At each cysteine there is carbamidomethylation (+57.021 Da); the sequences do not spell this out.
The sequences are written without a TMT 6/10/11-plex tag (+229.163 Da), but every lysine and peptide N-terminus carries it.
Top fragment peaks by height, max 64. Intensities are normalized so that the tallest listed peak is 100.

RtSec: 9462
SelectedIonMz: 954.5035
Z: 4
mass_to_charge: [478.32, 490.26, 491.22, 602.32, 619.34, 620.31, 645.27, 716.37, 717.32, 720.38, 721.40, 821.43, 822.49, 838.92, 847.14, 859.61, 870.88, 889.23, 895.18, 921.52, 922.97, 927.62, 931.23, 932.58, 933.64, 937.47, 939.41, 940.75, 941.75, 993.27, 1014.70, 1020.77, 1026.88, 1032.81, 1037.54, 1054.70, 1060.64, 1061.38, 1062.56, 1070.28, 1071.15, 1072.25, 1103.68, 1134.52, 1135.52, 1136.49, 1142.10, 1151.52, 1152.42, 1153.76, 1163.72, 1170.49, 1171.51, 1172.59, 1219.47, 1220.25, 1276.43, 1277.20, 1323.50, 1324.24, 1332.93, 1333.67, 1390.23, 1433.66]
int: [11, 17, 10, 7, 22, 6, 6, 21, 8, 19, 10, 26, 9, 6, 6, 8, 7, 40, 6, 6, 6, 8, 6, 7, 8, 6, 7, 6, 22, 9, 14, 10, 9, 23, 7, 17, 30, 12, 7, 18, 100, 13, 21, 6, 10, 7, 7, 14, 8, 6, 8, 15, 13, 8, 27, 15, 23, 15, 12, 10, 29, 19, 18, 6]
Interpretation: AESQAPAASQPSEPHPVLIPSININSETTENK
Reliability: 0.99
PTMs: only the fixed ones | Chemical formula: C159[13C]8H270N42[15N]2O57 | Monoisotopic mass: 3813.9791 Da | Precursor error: +1.5 ppm | Explained intensity: 37% | Bond coverage: 13 of 31 | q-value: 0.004 | Residues whose order the peaks leave open: A1-Q4, P6-Q10, P11-H15, P16-L18, I19-I22, S26-E27, N31-K32
Identified fragments:
- 490.26: y2
- 619.34: y3
- 720.38: y4
- 821.43: y5
- 1037.54: y7
- 1151.52: y8
- 895.18: y14^2
- 645.27: b4
- 716.37: b5
- 1170.49: b10
- 859.61: b15^2
- 1219.47: b22^2
- 1276.43: b23^2
- 1332.93: b24^2
- 1390.23: b25^2
- 602.32: y3-17
- 1134.52: y8-17
- 937.47: b8-18
- 620.31: y3 iso1
- 717.32: b5 iso1
- 721.40: y4 iso1
- 822.49: y5 iso1
- 1152.42: y8 iso1
- 1171.51: b10 iso1

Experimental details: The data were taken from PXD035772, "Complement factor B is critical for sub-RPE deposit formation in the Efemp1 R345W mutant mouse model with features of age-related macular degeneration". Organism(s): Mus musculus. Digestion: trypsin. Run on Orbitrap Fusion Lumos, fragmented with CID. Fragments were measured at unit resolution, so match them within 0.5 m/z.